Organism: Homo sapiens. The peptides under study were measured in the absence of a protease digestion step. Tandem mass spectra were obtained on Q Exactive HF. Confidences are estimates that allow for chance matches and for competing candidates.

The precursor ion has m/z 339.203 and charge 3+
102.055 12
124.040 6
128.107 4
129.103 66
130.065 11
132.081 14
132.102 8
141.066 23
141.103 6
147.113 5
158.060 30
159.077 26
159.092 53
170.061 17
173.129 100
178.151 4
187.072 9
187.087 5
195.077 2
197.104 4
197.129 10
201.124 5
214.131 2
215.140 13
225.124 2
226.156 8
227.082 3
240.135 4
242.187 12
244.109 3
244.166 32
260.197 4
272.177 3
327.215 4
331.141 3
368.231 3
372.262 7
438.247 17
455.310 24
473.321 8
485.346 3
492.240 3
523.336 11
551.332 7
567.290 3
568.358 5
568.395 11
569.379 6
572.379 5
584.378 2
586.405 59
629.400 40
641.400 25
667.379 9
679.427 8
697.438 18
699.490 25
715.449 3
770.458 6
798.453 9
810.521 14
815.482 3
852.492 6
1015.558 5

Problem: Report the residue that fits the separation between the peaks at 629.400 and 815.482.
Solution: The observed gap, 186.082, agrees with the residue mass of tryptophan (W), 186.079.

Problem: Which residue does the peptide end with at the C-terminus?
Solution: That is lysine (K).

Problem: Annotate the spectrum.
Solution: 147.113 -> y1, 244.166 -> y2, 372.262 -> y3, 485.346 -> y4, 572.379 -> y5, 629.400 -> y6, 815.482 -> y7, 201.124 -> b2, 129.103 -> y1-H2O, 226.156 -> y2-H2O, 798.453 -> y7-NH3, 173.129 -> a2, 331.141 -> internal-WGS, 159.092 -> imm. W

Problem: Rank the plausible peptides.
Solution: SLWGSLKPK
Conf.: 99%
Close rivals: none

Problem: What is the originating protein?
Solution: Amyloid beta precursor protein binding family B member 1 (APBB1, O00213), residues 695 to 703.

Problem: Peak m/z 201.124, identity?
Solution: Identity of m/z 201.124: b2 - the first 2 residues (SL), charge 1+.

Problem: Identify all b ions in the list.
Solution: b2.